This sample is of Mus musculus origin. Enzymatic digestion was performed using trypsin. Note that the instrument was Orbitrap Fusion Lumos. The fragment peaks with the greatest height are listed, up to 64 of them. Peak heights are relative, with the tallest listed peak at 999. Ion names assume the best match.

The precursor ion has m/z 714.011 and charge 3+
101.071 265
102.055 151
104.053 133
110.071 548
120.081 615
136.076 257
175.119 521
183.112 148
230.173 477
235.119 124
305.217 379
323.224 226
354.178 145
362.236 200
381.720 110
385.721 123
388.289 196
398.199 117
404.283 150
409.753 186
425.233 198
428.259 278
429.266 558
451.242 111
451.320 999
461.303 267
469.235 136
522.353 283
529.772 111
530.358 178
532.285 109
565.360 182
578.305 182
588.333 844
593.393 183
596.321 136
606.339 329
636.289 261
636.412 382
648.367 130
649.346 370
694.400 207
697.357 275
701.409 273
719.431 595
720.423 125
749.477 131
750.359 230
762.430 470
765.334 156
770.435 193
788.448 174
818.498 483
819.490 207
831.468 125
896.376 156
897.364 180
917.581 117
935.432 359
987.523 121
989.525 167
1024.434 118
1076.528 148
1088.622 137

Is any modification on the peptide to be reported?
Yes, it carries a TMTpro tag on the N-terminus and carbamidomethylation on C15.

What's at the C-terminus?
Arginine (R)

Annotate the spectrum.
175.119 = y1 +R; 636.289 = y5; 765.334 = y6 +E; 896.376 = y7 +M; 1024.434 = y8 +Q; 362.236 = b1 +(tmtpro)-G; 588.333 = b3 +PE; 701.409 = b4 +L; 788.448 = b5 +S; 987.523 = b7 +AQ; 770.435 = b5-H2O; 101.071 = imm. Q; 102.055 = imm. E; 104.053 = imm. M

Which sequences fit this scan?
#1 (tmtpro)-GPELSAQEQMEGMLC(cam)R: 0.99
Probable co-eluting peptide: (tmtpro)-GSEGDGQITAILDQK(tmtpro) [z=3] - 451.320 = y1; 578.305 = b3; 694.400 = y3; 750.359 = b5; 935.432 = b7